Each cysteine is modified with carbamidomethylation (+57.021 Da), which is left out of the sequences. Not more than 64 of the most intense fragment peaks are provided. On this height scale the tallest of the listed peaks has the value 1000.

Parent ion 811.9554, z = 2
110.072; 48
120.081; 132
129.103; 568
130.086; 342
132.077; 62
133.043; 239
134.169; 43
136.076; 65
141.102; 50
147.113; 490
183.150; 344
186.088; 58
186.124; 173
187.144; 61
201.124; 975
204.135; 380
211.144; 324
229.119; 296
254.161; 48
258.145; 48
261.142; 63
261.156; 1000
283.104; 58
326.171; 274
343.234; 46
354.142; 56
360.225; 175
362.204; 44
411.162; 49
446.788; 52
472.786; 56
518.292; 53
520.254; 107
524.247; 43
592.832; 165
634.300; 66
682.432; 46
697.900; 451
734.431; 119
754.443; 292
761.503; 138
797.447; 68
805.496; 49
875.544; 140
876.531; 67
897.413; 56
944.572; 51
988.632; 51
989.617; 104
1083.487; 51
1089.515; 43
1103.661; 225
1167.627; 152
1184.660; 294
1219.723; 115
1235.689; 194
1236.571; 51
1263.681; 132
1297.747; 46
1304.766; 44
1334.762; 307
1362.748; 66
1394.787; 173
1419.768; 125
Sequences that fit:
  DLPLPRLALNCVGGK [99%]
Molecular formula: C71H123N21O20S; Calculated monoisotopic mass: 1621.8974 Da; Precursor error: -0.7 ppm; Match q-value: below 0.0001; Protein: Enoyl-[acyl-carrier-protein] reductase, mitochondrial (Mecr, Q9DCS3); Position in protein: 253-267; Measured neutral mass: 1621.896 Da
Annotated peaks:
- y3, 261.156
- a2, 201.124
- y1-18, 129.103
- y1, 147.113
- y13(2+), 697.900
- y2, 204.135
- internal-LP-28, 183.150
- y1-17, 130.086
- internal-LP, 211.144
- a12, 1334.762
- b2, 229.119
- y11, 1184.660
- y14(2+), 754.443
- b3, 326.171
- immonium C(cam), 133.043
- b10, 1103.661
- a11, 1235.689
- y4, 360.225
- y13, 1394.787
- y2-18, 186.124
- y11(2+), 592.832
- y11-17, 1167.627
- b11, 1263.681
- b13, 1419.768
- y5, 520.254
- b9, 989.617
- b8, 876.531
- y6, 634.300
- b12, 1362.748
- b5-18, 518.292
- b7, 805.496
- internal-PR, 254.161
- y12, 1297.747

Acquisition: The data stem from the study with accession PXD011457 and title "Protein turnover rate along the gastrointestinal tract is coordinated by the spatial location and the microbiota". The sample was taken from Mus musculus. Experimental condition: fraction: SAX fraction pH 11. For digestion, trypsin was used. MS/MS fragmentation: HCD.